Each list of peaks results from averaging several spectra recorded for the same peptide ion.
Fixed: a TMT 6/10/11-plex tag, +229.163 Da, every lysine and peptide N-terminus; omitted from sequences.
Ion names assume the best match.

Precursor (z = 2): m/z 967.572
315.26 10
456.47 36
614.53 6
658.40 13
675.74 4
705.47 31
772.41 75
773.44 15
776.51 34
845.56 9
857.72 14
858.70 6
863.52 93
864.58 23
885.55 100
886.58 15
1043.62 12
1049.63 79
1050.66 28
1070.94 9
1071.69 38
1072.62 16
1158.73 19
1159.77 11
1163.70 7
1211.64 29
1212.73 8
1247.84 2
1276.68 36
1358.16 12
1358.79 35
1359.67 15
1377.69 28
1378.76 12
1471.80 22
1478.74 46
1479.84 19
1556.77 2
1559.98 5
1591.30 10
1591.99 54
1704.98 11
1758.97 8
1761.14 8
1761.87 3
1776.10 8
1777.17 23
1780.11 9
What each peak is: 315.26 [a1], 456.47 [b2], 658.40 [b4], 705.47 [y4], 772.41 [b5], 773.44 [b5 iso1], 776.51 [y5], 845.56 [y6-H2O], 863.52 [y6], 864.58 [y6 iso1], 885.55 [b6], 886.58 [b6 iso1], 1049.63 [y7], 1050.66 [y7 iso1], 1071.69 [b7], 1072.62 [b7 iso1], 1158.73 [b8], 1159.77 [b8 iso1], 1211.64 [b9-H2O], 1276.68 [y9], 1358.79 [b10], 1359.67 [b10 iso1], 1377.69 [y10], 1378.76 [y10 iso1], 1471.80 [b11], 1478.74 [y11], 1479.84 [y11 iso1], 1591.99 [y12]
Proposed peptide: IITTNLWSAELSK
Match probability: 0.99
Theoretical neutral mass: 1933.1290 Da | Matched intensity: 85% | Residues the ladder does not order: S12-K13

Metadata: In terms of species, the sample is from Zea mays. MS2 fragmentation method: CID. Fragment tolerance: 0.5 m/z.